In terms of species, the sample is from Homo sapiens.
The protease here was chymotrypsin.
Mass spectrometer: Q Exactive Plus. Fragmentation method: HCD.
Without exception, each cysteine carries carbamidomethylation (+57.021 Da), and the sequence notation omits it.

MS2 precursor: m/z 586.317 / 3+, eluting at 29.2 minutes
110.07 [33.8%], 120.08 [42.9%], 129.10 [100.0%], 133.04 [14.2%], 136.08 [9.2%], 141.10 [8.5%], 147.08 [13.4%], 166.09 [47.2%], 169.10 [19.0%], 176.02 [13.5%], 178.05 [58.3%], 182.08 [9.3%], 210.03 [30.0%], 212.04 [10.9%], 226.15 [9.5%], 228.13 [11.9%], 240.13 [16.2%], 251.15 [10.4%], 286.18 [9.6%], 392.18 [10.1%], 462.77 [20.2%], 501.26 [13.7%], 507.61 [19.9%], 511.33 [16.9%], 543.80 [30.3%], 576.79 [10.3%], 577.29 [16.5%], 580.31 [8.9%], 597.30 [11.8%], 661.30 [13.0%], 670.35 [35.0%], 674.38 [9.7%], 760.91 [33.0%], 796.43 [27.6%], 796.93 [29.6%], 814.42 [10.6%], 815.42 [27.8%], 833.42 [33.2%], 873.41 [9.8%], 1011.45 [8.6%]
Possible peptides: {"SSKKKDLHPRDIDAF": "fairly confident"}
Mods: none
Chemical formula: C77H125N23O24
Share of listed intensity explained: 36%
Cleavages seen: 4 of 14
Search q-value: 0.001
Protein: U5 small nuclear ribonucleoprotein 200 kDa helicase (SNRNP200, O75643)
Residues: 252-266
Protein's organism: Homo sapiens
Neutral mass: 1755.929 Da
Residues the ladder does not order: S1-D6, L7-H8, P9-D13
Annotated peaks:
ion	m/z
y1	166.09
immonium F	120.08
immonium H	110.07
y7	833.42
b13^2	760.91
b14^2 iso1	796.93
b14^2	796.43
b8^2	462.77
a2	147.08
PRDID internal	597.30
b6	674.38
prec-H2O^3	580.31